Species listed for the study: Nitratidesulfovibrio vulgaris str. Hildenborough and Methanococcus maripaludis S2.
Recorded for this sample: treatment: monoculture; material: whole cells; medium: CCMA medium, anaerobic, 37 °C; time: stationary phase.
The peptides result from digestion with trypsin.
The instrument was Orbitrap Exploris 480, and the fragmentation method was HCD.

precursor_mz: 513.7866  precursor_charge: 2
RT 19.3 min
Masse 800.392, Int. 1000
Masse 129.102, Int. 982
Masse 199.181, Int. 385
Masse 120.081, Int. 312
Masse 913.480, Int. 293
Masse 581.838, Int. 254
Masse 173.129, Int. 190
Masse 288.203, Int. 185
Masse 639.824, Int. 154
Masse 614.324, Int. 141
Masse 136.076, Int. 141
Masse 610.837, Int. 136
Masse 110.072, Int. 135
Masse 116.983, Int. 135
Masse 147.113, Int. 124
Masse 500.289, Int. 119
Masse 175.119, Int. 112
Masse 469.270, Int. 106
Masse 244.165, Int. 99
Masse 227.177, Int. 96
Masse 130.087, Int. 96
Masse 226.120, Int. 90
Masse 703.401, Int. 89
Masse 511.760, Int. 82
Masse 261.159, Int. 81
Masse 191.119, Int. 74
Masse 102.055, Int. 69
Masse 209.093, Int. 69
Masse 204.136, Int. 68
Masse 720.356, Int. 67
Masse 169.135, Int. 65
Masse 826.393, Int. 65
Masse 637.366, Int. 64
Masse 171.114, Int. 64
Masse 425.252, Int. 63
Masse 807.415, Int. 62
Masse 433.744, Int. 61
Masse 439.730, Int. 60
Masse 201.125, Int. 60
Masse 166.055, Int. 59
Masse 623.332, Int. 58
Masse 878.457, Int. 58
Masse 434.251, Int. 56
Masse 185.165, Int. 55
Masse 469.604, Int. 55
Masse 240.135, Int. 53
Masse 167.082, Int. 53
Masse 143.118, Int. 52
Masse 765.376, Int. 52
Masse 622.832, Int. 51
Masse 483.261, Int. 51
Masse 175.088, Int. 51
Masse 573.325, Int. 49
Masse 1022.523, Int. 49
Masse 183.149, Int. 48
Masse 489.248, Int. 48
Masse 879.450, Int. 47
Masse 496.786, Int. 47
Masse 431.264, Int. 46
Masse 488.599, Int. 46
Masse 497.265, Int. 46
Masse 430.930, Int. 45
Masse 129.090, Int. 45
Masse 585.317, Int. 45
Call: ILGENPDLR
P(correct): 99%
Other contenders: none
Modifications: none; Formula: C44H75N13O15; Monoisotopic mass: 1025.5506 Da; Share of listed intensity explained: 32%; Backbone bonds with an ion: 6 of 8; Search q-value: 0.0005; Protein: Glutamate--tRNA ligase (gltX, Q6LYI0); Protein positions: 29-37; Taxon: Methanococcus maripaludis; Neutral mass: 1025.559 Da; Order not fixed by the main ion series: G3-E4, P6-D7
Assigned peaks: 102.055 Imm-E; 175.119 y1; 199.181 a2; 227.177 b2; 288.203 y2; 483.261 y4-NH3; 500.289 y4; 614.324 y5; 800.392 y7; 913.480 y8